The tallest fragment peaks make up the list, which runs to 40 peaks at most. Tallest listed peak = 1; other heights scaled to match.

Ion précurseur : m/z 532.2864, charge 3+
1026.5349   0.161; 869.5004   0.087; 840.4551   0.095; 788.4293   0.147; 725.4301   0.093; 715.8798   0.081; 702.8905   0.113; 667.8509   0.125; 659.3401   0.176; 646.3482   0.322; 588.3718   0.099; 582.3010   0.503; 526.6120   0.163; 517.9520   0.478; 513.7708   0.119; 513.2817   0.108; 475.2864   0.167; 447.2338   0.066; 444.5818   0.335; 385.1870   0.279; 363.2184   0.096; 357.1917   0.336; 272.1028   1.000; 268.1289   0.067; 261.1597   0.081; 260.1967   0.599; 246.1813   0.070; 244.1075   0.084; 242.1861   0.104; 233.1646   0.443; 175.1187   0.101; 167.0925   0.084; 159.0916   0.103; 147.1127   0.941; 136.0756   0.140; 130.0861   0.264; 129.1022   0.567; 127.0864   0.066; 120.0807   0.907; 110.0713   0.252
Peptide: [Carbamyl]-FLKHWDHLTQVK
Certainty: 0.99
Modified residues: carbamylation on the N-terminus | Elemental formula: C75H111N21O18 | Calculated mass: 1593.8416 Da | Bond coverage: 10 of 11 | Protein: Enoyl-CoA hydratase, mitochondrial (ECHS1, P30084) | Protein positions: 116-127 | Neutral mass: 1593.837 Da
Peak identities:
* 110.0713 = imm H
* 120.0807 = imm F
* 129.1022 = y1-H2O
* 130.0861 = y1-NH3
* 147.1127 = y1
* 159.0916 = imm W
* 242.1861 = int LK
* 246.1813 = y2
* 363.2184 = y6++
* 475.2864 = y4
* 513.7708 = y8++
* 526.6120 = precursor-NH3+++
* 582.3010 = y9++
* 588.3718 = y5
* 646.3482 = y10++
* 702.8905 = y11++
* 725.4301 = y6
* 840.4551 = y7
* 1026.5349 = y8

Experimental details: This sample is of Homo sapiens origin. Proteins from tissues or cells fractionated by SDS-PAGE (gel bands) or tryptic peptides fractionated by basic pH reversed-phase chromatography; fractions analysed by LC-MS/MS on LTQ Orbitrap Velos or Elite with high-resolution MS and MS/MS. The sample: clinical group: histologically normal; time: adult; material: kidney; extract: SDS-PAGE gel protein fractionation; method: gel fractionation, LTQ Orbitrap Velos; fraction: 12. Protease: trypsin. Ion dissociation was performed by HCD.